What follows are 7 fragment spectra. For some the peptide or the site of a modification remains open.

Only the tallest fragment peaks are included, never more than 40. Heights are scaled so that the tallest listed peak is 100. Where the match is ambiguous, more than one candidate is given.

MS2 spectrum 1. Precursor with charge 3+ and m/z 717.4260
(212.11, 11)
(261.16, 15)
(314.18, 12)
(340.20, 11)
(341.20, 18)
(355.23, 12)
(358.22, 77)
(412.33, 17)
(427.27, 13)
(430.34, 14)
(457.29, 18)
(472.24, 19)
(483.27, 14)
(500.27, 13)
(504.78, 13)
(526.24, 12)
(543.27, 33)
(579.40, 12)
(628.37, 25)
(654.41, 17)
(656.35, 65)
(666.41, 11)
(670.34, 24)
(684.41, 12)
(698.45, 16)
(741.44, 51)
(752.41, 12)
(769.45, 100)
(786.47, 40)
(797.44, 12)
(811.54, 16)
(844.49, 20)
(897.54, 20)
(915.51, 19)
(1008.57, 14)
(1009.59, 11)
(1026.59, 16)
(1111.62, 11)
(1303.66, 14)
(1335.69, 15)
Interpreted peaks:
- y2+, 261.16
- y3-H2O+, 340.20
- y3-NH3+, 341.20
- y3+, 358.22
- y4+, 457.29
- b4+, 472.24
- b9-H2O++, 504.78
- b5-NH3+, 526.24
- b5+, 543.27
- a6+, 628.37
- b6+, 656.35
- b12++, 670.34
- y6+, 698.45
- a7+, 741.44
- b7-NH3+, 752.41
- b7+, 769.45
- y7+, 811.54
- b8+, 897.54
- b9-H2O+, 1008.57
- b9+, 1026.59
Call: DRAEALLKELEALIQVPNK
Posterior probability: 0.99
Competing matches: -
Calculated monoisotopic mass: 2149.2107 Da | Protein: Transketolase (TKTL2, A0A671USA3) | Residues whose order the peaks leave open: D1-E4, L10-A12, I14-Q15, N18-K19

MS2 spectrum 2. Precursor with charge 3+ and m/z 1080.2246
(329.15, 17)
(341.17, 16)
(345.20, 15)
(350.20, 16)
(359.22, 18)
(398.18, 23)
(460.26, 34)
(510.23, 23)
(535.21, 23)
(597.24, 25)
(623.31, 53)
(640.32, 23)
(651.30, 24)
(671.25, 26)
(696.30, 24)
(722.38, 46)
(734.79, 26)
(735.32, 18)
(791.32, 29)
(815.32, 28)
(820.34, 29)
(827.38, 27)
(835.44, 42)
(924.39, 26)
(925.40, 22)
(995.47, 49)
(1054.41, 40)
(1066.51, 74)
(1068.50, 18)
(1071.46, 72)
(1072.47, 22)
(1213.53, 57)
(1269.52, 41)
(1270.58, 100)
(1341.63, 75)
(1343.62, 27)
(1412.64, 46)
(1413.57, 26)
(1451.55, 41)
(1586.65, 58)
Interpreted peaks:
- y3-H2O+, 341.17
- b3+, 350.20
- y3+, 359.22
- y4+, 460.26
- b4+, 510.23
- b5+, 597.24
- y5+, 623.31
- y12++ or b12++, 671.25
- b6+, 696.30
- y6+, 722.38
- b14++, 734.79
- b15++, 791.32
- y16-H2O++, 820.34
- b16++, 827.38
- y7+, 835.44
- b8+, 924.39
- y8+, 995.47
- b9-NH3+, 1054.41
- y9+, 1066.51
- b9+, 1071.46
- b9+ M+1, 1072.47
- y10+, 1213.53
- b11+, 1269.52
- y11+, 1270.58
- y12+, 1341.63
- y13+, 1412.64
- y13+ M+1, 1413.57
- y15+, 1586.65
Call: VHIC(+57.02)SVNNFPTAAGLASSAAGFAC(+57.02)LVYTLAR
Posterior probability: 0.99
Competing matches: -
Calculated monoisotopic mass: 3237.6063 Da | Protein: Diphosphomevalonate decarboxylase (MVD, A0A671UXD8) | Residues whose order the peaks leave open: V1-I3, P10-T11, A12-G14, L29-R31

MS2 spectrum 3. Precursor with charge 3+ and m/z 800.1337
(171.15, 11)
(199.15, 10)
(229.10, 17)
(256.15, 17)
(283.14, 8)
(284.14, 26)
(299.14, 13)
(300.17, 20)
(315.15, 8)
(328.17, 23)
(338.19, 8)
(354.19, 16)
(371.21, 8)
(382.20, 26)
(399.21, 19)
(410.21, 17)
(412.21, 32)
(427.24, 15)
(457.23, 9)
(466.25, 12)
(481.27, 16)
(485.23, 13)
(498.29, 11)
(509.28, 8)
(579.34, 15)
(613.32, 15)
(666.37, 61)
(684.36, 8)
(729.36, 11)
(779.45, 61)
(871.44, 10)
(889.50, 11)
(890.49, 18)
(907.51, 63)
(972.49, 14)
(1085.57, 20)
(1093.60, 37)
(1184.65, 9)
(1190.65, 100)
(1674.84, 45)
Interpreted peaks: no ion series assigned
Call: not identified

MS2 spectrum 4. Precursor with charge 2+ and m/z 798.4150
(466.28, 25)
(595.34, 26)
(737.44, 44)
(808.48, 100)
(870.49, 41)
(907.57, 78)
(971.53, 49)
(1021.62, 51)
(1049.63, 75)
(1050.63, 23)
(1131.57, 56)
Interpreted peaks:
- b7+, 808.48
- b8+, 907.57
- b9+, 1021.62
- y9+, 1049.63
- y9+ M+1, 1050.63
Call: AFSLKC(+57.02)TVNPFPSK
Posterior probability: 0.85
Competing matches: -
Calculated monoisotopic mass: 1594.8177 Da | Protein: FERM, ARHGEF and pleckstrin domain-containing protein 2 (FARP2, A0A671VND3) | Residues whose order the peaks leave open: A1-K5, C6-T7, P10-K14

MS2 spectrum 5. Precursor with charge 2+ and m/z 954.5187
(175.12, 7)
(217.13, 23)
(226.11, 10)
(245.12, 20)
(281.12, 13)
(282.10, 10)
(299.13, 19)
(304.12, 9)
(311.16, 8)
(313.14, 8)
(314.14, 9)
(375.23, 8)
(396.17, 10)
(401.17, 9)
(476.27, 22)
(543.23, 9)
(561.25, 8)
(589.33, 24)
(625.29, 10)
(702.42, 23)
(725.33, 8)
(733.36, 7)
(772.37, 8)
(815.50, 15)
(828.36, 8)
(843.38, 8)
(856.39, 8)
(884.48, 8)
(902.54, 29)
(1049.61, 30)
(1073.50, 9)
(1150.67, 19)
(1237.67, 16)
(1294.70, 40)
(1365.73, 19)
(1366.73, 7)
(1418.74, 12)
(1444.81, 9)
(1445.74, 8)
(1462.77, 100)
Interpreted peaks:
- y1+, 175.12
- b3-H2O+, 281.12
- b3+, 299.13
- y3+, 375.23
- y4+, 476.27
- b5+, 543.23
- y5+, 589.33
- y6+, 702.42
- y7+, 815.50
- y8-H2O+, 884.48
- y8+, 902.54
- y9+, 1049.61
- y10+, 1150.67
- y11+, 1237.67
- y12+, 1294.70
- y13+, 1365.73
- y13+ M+1, 1366.73
- y14-H2O+, 1444.81
- y14+, 1462.77
Call: NSPFPAGSTFSLLITVTR
Posterior probability: 0.99
Competing matches: -
Calculated monoisotopic mass: 1907.0153 Da | Protein: Galectin (LOC115574269, A0A671VTX0) | Residues whose order the peaks leave open: N1-P3, V16-T17

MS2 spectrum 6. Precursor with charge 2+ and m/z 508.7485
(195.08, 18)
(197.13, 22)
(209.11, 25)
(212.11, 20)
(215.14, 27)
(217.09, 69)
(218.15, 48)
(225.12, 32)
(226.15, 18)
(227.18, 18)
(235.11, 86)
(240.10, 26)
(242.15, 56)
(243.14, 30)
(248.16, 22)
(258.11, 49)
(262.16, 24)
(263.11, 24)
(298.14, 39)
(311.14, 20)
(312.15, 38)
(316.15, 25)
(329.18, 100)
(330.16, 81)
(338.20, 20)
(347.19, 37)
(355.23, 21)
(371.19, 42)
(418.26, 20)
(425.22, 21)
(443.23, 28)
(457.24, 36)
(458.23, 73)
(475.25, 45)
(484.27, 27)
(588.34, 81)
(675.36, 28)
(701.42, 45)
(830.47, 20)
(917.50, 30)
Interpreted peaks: no ion series assigned
Call: unassigned

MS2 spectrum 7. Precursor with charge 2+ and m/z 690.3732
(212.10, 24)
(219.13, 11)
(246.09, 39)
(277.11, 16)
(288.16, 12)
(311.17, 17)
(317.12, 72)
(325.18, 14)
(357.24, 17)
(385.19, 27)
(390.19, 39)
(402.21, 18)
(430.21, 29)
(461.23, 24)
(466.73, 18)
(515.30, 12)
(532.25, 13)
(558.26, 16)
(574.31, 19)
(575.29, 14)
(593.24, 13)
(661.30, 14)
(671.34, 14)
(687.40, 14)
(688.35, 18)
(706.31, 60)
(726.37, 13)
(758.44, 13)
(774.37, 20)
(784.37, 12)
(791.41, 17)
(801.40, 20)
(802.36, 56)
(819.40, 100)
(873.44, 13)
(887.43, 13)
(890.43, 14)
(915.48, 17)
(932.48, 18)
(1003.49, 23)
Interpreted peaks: no ion series assigned
Call: no reliable match

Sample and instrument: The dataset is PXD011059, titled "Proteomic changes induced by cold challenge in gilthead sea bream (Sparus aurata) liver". Species sampled: Sparus aurata. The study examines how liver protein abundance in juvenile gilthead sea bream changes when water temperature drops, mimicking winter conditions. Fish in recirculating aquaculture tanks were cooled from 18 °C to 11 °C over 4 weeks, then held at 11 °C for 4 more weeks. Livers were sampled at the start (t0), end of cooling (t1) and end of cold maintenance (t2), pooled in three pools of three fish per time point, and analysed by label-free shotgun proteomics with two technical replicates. Cleaved with trypsin. The peptides were measured on Q-Tof Ultima. Low-resolution MS/MS; allow 0.5 m/z on fragment masses.